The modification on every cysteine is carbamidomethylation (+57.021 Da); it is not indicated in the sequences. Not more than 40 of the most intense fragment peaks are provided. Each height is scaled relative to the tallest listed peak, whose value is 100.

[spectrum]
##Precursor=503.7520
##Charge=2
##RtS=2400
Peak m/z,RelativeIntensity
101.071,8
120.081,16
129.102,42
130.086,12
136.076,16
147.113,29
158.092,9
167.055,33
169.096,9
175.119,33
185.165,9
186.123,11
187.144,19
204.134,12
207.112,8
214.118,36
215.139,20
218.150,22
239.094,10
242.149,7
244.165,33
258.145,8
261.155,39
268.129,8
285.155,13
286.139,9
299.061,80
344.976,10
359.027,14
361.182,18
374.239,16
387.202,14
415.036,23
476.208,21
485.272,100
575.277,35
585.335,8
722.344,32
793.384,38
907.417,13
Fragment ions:
175.119	y1
361.182	y3
476.208	y4
575.277	y5
722.344	y6
793.384	y7
907.417	y8
214.118	b2
285.155	b3
158.092	y1-NH3
268.129	b3-NH3
186.123	a2
286.139	VDA internal
120.081	F immonium
Suggested sequence: VNAFVDADR
Estimated confidence: 99%
Also possible: n/a
Modifications: none
Monoisotopic mass: 1005.4880 Da
Precursor error: +1.5 ppm
Share of listed intensity explained: 33%
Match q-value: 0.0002
Measured neutral mass: 1005.489 Da
Residues the ladder does not order: A7-D8

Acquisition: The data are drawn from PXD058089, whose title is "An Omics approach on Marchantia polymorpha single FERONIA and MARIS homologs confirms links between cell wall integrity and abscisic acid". Taxon: Marchantia polymorpha. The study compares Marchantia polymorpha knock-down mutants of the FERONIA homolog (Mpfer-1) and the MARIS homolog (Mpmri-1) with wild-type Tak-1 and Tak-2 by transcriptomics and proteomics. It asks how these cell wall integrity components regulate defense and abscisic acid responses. Sample details: run type: fraction series; material: thallus with rhizoids; pooled conditions: Tak-1, Tak-2, Mpfer-1, Mpmri-1; extract: strong cation exchange fractionation; fraction: SCX fraction 6. Enzyme: trypsin. Run on Q Exactive Plus, fragmented with HCD.